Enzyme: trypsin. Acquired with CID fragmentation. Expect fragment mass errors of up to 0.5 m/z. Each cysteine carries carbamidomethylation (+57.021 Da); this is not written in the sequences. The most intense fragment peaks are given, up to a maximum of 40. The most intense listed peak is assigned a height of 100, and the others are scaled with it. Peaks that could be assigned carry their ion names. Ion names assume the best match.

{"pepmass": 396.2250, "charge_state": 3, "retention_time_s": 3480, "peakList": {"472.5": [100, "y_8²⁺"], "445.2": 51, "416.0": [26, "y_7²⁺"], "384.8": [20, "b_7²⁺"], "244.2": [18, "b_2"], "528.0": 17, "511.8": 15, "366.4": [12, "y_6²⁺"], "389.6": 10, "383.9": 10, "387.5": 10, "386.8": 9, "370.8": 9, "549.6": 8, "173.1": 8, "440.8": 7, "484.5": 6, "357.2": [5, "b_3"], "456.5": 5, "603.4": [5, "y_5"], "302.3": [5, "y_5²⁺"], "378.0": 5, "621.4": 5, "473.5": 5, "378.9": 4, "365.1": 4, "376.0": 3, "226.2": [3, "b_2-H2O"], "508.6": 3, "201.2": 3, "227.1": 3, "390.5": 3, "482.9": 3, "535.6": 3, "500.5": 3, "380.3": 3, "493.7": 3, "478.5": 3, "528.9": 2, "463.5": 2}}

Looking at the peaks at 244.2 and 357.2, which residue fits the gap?
Subtraction gives 113.0, which matches the residue mass of leucine or isoleucine (L/I) (113.1).

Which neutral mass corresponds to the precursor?
1185.653 Da [(m/z − 1.00728) × 3].

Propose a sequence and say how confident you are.
* DQLVKPSMLR - firm, 99%

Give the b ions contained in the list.
b2, b3 and b7.